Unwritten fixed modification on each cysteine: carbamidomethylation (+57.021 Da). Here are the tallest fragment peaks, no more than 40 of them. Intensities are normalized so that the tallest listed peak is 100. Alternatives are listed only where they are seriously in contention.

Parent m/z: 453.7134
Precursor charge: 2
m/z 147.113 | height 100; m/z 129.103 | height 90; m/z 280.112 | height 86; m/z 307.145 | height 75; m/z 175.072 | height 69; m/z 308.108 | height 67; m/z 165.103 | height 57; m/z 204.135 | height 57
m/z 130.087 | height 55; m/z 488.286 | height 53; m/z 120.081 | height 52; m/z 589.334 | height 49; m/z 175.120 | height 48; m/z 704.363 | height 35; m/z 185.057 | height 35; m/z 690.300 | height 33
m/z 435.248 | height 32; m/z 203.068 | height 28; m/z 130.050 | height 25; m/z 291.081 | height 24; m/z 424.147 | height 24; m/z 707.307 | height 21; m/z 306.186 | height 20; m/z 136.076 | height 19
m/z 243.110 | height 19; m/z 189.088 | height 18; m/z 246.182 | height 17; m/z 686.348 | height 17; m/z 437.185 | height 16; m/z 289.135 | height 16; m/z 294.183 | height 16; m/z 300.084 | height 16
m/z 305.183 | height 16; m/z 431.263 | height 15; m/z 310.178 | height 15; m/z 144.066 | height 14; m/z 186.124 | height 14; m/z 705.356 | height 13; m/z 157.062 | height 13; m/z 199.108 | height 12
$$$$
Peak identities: [(129.10, "y(1)-18"), (130.09, "y(1)-17"), (147.11, "y(1)"), (175.07, "a(2)"), (185.06, "b(2)-18"), (203.07, "b(2)"), (243.11, "int(GGQ)"), (246.18, "y(2)"), (300.08, "b(3)-18"), (431.26, "y(4)"), (488.29, "y(5)"), (589.33, "y(6)"), (686.35, "y(7)-18"), (704.36, "y(7)")]
Candidates, best first:
1) DSDTGGQVK [very strong]
Modifications: none
Calculated mass: 905.4090 Da
Explained intensity: 43%

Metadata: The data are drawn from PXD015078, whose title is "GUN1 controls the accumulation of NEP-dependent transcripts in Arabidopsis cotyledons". Sample source (organism): Arabidopsis thaliana. Sample details: strain: Col-0; genotype: wild type; material: seedlings (cotyledons); treatment: none (no lincomycin); time: 6 days after sowing; extract: soluble protein fraction. Protease for the digest: trypsin. Analysis was carried out on Q Exactive.